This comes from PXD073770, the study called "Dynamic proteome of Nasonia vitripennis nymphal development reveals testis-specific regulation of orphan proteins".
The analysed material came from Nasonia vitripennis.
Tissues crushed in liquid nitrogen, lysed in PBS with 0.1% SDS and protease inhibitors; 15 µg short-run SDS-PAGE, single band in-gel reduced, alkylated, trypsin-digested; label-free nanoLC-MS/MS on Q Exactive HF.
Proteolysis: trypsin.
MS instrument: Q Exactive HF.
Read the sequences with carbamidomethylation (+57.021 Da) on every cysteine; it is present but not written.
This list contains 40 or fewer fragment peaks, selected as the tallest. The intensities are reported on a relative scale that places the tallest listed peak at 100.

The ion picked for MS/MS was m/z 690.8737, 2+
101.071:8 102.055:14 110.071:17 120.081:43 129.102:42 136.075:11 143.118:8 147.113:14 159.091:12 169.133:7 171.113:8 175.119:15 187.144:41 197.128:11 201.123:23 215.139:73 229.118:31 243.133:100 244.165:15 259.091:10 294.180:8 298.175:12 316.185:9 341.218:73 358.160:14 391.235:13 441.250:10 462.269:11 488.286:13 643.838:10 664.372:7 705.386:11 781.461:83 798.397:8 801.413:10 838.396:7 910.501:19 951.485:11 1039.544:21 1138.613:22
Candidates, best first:
1) LEVEEPPVFPPK [99%]
Mods: none | Formula: C66H101N13O19 | Calculated monoisotopic mass: 1379.7337 Da | Error: -0.6 ppm | Share of listed intensity explained: 75% | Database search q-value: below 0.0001 | Order not fixed by the main ion series: L1-E2, P6-V8
Fragment assignments: 102.06: immonium E, 120.08: immonium F, 129.10: y1-H2O, 147.11: y1, 169.13: internal PV-CO, 197.13: internal PV, 201.12: internal EV-CO, 215.14: a2, 229.12: internal EV, 243.13: b2, 244.17: y2, 259.09: internal EE, 294.18: internal PPV, 341.22: y3, 358.16: internal EVE, 391.24: y7²⁺, 441.25: internal PPVF, 488.29: y4, 781.46: y7, 910.50: y8, 1039.54: y9, 1138.61: y10